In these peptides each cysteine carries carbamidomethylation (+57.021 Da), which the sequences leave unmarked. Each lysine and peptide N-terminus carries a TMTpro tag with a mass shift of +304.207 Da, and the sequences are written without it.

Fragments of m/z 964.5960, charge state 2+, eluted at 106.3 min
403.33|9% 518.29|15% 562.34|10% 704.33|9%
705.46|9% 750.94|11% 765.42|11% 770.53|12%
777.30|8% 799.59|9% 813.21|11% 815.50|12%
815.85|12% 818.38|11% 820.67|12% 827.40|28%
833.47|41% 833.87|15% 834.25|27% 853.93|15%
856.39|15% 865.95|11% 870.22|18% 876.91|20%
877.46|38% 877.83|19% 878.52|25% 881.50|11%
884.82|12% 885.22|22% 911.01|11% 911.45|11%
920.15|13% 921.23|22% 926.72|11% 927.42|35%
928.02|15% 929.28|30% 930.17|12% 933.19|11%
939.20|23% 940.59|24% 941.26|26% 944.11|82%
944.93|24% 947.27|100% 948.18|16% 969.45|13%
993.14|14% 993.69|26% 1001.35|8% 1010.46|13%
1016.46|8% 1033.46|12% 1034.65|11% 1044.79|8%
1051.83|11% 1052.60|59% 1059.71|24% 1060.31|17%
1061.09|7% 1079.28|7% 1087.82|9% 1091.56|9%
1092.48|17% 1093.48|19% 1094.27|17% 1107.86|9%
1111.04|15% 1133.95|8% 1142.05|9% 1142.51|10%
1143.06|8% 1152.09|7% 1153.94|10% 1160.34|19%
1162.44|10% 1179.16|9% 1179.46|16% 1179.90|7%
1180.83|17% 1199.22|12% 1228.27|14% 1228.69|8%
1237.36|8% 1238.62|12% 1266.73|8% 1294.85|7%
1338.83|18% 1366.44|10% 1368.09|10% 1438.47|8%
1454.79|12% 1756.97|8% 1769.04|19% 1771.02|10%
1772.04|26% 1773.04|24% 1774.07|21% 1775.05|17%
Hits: {"GLSTTLPLALGLLQAR": "highly likely, 90%"}
Chemical formula: C81[13C]7H155N21[15N]2O24
Calculated mass: 1927.1791 Da
Explained intensity: 5%
Species: Streptomyces formicae
Observed mass: 1927.177 Da
Residues whose order the peaks leave open: G1-S3, T4-L6, P7-L8, L10-R16
Explained peaks: b3+ = 562.34 | y7+ = 770.53 | b6+ = 877.46 | y10+ = 1051.83 | b8+ = 1087.82

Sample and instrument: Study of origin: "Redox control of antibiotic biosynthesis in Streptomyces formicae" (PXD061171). Material from Streptomyces formicae was analysed. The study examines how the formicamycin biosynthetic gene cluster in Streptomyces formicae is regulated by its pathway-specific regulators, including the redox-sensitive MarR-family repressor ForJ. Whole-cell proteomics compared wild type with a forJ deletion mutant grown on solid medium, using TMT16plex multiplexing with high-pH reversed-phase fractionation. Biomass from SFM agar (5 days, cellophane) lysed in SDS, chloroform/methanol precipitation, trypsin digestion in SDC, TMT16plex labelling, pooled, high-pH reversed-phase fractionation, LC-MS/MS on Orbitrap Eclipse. The sample: material: whole-cell biomass; medium: SFM agar; time: 5 days growth. Protease: trypsin. Instrument = Orbitrap Eclipse; fragmentation = CID. Low-resolution MS/MS; allow 0.5 m/z on fragment masses.